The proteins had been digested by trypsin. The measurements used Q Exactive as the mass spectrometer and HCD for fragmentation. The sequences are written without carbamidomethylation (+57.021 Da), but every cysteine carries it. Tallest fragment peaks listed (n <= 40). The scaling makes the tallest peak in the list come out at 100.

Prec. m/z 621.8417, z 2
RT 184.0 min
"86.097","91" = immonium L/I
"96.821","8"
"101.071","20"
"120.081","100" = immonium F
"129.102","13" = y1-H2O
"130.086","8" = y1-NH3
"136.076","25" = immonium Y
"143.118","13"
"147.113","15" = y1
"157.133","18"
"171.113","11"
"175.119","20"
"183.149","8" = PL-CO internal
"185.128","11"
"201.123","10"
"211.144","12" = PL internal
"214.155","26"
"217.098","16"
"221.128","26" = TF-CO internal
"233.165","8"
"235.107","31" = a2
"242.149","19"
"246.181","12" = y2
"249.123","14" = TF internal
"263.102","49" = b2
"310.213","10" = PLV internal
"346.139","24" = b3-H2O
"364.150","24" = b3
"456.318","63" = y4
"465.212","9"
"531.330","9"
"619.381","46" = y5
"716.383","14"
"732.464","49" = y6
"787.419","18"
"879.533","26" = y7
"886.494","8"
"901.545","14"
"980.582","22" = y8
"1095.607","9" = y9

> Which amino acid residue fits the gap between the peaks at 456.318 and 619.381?
The distance between the peaks is 163.063, which fits the residue mass of tyrosine (Y), 163.063.

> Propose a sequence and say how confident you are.
* FDTFIYPLVK (firm)